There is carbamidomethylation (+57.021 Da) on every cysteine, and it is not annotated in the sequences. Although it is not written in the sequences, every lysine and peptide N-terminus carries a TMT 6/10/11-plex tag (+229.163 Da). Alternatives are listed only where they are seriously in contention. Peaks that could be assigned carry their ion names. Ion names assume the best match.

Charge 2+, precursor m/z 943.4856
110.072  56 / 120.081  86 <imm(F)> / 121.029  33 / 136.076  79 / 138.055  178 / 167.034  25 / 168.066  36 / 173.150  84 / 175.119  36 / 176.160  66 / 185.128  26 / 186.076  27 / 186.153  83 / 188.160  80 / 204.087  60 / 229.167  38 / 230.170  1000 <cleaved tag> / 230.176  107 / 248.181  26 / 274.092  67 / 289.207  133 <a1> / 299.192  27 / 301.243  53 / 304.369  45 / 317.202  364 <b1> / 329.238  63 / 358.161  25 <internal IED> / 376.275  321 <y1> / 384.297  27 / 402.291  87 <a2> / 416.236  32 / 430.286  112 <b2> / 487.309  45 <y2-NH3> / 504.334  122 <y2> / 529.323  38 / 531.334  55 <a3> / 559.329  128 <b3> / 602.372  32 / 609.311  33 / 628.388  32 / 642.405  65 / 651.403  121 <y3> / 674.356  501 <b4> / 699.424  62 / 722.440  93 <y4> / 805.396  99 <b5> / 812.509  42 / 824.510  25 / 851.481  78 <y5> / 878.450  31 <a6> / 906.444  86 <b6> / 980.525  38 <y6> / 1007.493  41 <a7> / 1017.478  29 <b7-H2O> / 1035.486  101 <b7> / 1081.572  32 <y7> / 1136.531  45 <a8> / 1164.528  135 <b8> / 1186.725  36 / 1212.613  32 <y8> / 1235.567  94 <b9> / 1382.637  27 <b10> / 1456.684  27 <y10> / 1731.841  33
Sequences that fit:
* SIEDMTEEAFQK 0.99
Calculated mass: 1884.9545 Da
Error: +1.2 ppm
From protein: Insulin-degrading enzyme (IDE, P14735)
Residues: 873-884

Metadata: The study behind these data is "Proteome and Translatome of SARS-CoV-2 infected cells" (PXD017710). Taxon: Homo sapiens. Experimental condition: run type: fraction series; material: cells; fraction: 3. The proteins underwent trypsin digestion. Fragmentation: HCD; instrument: Q Exactive HF.